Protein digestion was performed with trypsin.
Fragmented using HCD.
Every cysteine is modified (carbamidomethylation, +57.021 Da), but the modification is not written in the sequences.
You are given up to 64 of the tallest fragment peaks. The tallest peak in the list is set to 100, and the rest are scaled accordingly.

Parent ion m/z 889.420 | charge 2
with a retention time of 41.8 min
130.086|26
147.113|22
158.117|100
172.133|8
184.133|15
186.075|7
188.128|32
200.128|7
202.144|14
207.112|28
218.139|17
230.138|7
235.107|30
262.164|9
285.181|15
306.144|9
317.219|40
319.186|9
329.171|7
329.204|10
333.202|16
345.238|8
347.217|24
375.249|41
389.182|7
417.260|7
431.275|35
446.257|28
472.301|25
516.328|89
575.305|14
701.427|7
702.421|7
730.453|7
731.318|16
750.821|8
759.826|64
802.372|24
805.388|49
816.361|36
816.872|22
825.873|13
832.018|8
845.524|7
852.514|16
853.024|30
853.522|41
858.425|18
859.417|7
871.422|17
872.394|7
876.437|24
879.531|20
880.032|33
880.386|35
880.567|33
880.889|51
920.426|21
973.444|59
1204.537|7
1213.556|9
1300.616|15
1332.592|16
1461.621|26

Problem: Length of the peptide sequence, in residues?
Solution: 16 residues.

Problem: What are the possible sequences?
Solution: SFATASHRN(+0.98)TEEEGLK - strong, 95%

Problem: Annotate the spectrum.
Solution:
ion	m/z
y1-NH3	130.09
y1	147.11
a2	207.11
b2	235.11
b3	306.14
y3	317.22
b4-H2O	389.18
y4	446.26
y5	575.31
b13++	731.32
b14-H2O++	750.82
b14++	759.83
y7	805.39
b15++	816.36
b8	858.43
y8	920.43
b9	973.44
y11	1300.62
b12	1332.59
b13	1461.62